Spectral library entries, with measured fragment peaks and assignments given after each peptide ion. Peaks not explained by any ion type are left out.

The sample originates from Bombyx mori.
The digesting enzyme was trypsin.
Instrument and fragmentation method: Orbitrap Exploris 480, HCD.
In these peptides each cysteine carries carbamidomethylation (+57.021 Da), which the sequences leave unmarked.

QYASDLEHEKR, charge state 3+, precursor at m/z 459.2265
158.094, 9% [y1-NH3]
159.077, 12% [internal AS]
175.120, 84% [y1]
203.068, 9% [internal SD]
249.098, 12% [internal EH-H2O]
264.136, 23% [a2]
267.110, 12% [internal EH]
275.103, 16% [b2-NH3]
285.163, 69% [y4++]
303.216, 65% [y2]
340.680, 20% [y5-H2O++]
349.685, 14% [y5++]
406.227, 47% [y6++]
432.259, 51% [y3]
453.225, 21% [precursor-H2O+++]
463.743, 26% [y7++]
498.256, 9% [y8-H2O++]
507.258, 70% [y8++]
533.771, 13% [y9-H2O++]
542.777, 62% [y9++]
547.218, 63% [b5-H2O]
569.320, 100% [y4]
660.303, 12% [b6-H2O]
680.351, 11% [y5-H2O]
698.363, 67% [y5]
789.340, 17% [b7-H2O]
811.446, 20% [y6]
926.475, 16% [y7]
1013.509, 10% [y8]
Estimated confidence: 0.99

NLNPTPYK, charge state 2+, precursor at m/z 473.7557
129.103, 63% [y1-H2O]
130.087, 34% [y1-NH3]
136.077, 100% [imm Y]
147.114, 54% [y1]
200.141, 75% [a2]
211.109, 11% [b2-NH3]
228.136, 29% [b2]
310.179, 9% [y2]
407.232, 63% [y3]
587.325, 9% [y5-H2O]
605.335, 23% [y5]
719.377, 24% [y6]
Estimated confidence: 0.99